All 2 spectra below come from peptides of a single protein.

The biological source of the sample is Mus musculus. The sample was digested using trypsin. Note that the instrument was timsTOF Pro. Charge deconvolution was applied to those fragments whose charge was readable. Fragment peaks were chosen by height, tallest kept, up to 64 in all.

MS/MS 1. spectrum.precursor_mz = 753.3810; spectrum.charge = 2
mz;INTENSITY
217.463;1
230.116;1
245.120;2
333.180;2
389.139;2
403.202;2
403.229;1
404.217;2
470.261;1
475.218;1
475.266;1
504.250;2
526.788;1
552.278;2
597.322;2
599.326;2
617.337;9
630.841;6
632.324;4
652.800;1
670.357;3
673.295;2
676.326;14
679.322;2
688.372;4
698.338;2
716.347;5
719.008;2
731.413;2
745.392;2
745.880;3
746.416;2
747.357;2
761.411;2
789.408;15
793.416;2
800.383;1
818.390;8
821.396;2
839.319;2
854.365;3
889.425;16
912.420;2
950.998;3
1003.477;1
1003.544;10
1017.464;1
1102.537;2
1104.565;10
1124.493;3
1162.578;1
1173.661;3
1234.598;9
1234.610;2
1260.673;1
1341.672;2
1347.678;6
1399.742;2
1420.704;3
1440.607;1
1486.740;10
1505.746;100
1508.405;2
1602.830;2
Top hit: SAIMK[+86.0368]AADEVAEGK
Confidence: 90%
Alternatives: nothing close
Identified fragments: y3 (333.180) | y4 (404.217) | y6 (632.324) | y7 (747.357) | y8 (818.390) | y9 (889.425) | y10++ (552.278) | y11 (1234.598) | y12 (1347.678) | b4 (403.202) | b5 (617.337) | b6 (688.372) | b9 (1003.477) | b10 (1102.537) | y8-H2O (800.383) | b5-H2O (599.326) | b6-H2O (670.357) | p (1505.746)

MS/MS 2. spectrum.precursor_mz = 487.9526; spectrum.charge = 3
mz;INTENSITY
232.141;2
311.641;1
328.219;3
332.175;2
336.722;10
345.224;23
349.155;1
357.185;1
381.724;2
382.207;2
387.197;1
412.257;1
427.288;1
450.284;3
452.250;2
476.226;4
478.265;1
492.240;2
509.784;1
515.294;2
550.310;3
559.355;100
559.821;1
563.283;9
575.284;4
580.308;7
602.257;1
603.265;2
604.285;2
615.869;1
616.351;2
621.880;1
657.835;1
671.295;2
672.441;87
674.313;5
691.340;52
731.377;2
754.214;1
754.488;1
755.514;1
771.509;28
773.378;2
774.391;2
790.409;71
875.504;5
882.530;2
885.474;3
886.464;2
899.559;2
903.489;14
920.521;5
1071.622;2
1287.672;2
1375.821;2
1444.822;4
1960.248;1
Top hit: SKEFAQVIK[+86.0368]IGR
Confidence: 90%
Alternatives: nothing close
Identified fragments: y2 (232.141) | y3 (345.224) | y4 (559.355) | y5 (672.441) | y5++ (336.722) | y6 (771.509) | y7 (899.559) | y7++ (450.284) | b4 (492.240) | b5 (563.283) | b6 (691.340) | b7 (790.409) | b8 (903.489) | b8++ (452.250) | y6-NH3 (754.488) | y7-NH3 (882.530) | b6-NH3 (674.313) | b7-NH3 (773.378) | b7-NH3++ (387.197) | b8-H2O (885.474) | b8-NH3 (886.464) | b9-H2O++ (550.310) | a8 (875.504) | int AQVI (412.257) | int VIK[+86.0368] (427.288)

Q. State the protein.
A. Fumarate hydratase, mitochondrial (Fh, P97807).

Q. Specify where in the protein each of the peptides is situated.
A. SAIMKAADEVAEGK (115-128), SKEFAQVIKIGR (219-230).

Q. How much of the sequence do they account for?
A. 26 of 507 residues; coverage 5%.